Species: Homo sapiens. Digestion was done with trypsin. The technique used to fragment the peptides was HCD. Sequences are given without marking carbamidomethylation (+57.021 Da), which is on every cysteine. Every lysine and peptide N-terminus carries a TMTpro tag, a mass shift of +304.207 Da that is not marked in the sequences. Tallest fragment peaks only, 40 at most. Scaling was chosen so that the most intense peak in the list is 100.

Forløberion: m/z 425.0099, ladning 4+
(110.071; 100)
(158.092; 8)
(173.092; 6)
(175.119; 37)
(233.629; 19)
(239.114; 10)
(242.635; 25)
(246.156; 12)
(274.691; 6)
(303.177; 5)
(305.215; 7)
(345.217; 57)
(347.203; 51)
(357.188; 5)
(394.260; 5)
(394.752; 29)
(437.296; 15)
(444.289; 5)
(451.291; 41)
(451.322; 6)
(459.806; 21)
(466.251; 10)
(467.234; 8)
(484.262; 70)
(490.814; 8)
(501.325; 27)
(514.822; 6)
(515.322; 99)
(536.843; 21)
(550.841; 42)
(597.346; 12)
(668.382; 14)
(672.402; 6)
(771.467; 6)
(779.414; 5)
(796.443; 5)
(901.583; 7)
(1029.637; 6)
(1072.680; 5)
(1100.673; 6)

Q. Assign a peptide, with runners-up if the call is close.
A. RLDVLQAIHTAR (99%)

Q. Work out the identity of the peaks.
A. 110.07 is imm H | 158.09 is y1-NH3 | 173.09 is int TA | 175.12 is y1 | 233.63 is y4-H2O^2 | 239.11 is int HT | 242.64 is y4^2 | 246.16 is y2 | 305.22 is cleaved tag | 345.22 is b3^2 | 347.20 is y3 | 394.75 is b4^2 | 451.29 is b5^2 | 466.25 is y4-H2O | 467.23 is y4-NH3 | 484.26 is y4 | 515.32 is b6^2 | 550.84 is b7^2 | 597.35 is y5 | 668.38 is y6 | 672.40 is b3-NH3 | 771.47 is b4-NH3 | 779.41 is y7-NH3 | 796.44 is y7 | 901.58 is b5 | 1029.64 is b6 | 1072.68 is a7 | 1100.67 is b7

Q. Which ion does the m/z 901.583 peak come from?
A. The peak at m/z 901.583 is b5: the first 5 residues (RLDVL), charge 1+.

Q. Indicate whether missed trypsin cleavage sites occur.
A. Missed sites: 1, after R1.

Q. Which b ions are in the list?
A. b3, b4, b5, b6 and b7.

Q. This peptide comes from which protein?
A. Peroxisome assembly protein 26 (PEX26, Q7Z412), residues 192 to 203.